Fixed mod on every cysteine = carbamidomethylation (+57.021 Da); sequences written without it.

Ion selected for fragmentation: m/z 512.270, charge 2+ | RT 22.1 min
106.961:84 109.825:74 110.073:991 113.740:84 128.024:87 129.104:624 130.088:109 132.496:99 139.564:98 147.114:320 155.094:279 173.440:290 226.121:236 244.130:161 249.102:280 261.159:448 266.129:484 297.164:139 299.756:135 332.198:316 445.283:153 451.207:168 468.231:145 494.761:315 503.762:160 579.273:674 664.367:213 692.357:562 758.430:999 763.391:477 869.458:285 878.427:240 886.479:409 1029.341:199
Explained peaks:
110.07: imm H
129.10: y1-H2O+
130.09: y1-NH3+
147.11: y1+
244.13: y2-NH3+
249.10: b2-NH3+
261.16: y2+
266.13: b2+
332.20: y3+
445.28: y4+
451.21: b4+
503.76: prec-NH3++
579.27: b5+
692.36: b6+
758.43: y7+
763.39: b7+
869.46: y8-NH3+
886.48: y8+
Proposed peptide: HQGQQLANK (almost certain)
Mods: none
Monoisotopic mass: 1022.5257 Da
Bonds covered: 7 of 8
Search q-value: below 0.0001
From protein: Rho GTPase-activating protein 5 (ARHGAP5, Q13017)
Taxon: Homo sapiens
Measured neutral mass: 1022.525 Da

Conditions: The sample analysed here came from Homo sapiens. Conditions of this sample: strain: Huh7.5; material: hepatoma cells; treatment: transfected with eYFP-ATZ; extract: GFP-Trap pull-down of eYFP-ATZ. Cleavage enzyme: trypsin. The spectra were recorded with HCD fragmentation.